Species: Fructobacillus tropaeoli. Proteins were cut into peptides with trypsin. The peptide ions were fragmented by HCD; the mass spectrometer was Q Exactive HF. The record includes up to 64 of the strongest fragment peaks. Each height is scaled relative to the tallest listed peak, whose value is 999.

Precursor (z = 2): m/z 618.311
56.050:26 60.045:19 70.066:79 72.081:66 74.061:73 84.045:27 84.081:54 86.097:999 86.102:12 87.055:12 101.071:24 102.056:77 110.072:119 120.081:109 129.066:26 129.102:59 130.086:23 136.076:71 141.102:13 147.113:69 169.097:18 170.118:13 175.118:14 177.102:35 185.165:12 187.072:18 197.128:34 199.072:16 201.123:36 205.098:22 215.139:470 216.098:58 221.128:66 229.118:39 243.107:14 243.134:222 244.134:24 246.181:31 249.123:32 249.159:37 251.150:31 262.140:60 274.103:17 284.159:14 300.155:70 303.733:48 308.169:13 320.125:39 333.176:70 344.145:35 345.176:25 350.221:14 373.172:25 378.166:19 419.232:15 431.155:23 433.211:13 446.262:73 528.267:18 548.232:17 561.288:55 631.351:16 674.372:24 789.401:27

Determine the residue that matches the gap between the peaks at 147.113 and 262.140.
gap=115.027; residue=aspartate (D); residue mass=115.027

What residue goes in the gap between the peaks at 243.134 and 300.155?
The residue mass of glycine (G) is 57.021, which matches the gap of 57.021.

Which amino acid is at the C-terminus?
The residue is lysine (K).

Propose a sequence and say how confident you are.
LEGFDIDLADK 99%

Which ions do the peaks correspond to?
147.113 (y1), 262.140 (y2), 333.176 (y3), 446.262 (y4), 561.288 (y5), 674.372 (y6), 789.401 (y7), 243.134 (b2), 300.155 (b3), 129.102 (y1-H2O), 130.086 (y1-NH3), 215.139 (a2), 177.102 (internal-GF-CO), 187.072 (internal-EG), 201.123 (internal-DI-CO), 205.098 (internal-GF), 229.118 (internal-DI), 320.125 (internal-GFD), 344.145 (internal-DID), 433.211 (internal-GFDI), 84.045 (imm E-H2O), 84.081 (imm K-NH3), 86.097 (imm L/I), 102.056 (imm E), 120.081 (imm F)

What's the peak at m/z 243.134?
At m/z 243.134 the ion is b2, which denotes the first 2 residues (LE), charge 1+.

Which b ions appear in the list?
b2 and b3.

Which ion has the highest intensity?
Ion imm L/I is the peak at m/z 86.097: the immonium ion of leucine or isoleucine.

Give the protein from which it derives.
Periplasmic component/domain (HisJ) (R53137_KAKDMLNK_00412, A0ABN9YQX9), residues 73 to 83; number of other genes with the same peptide: 1.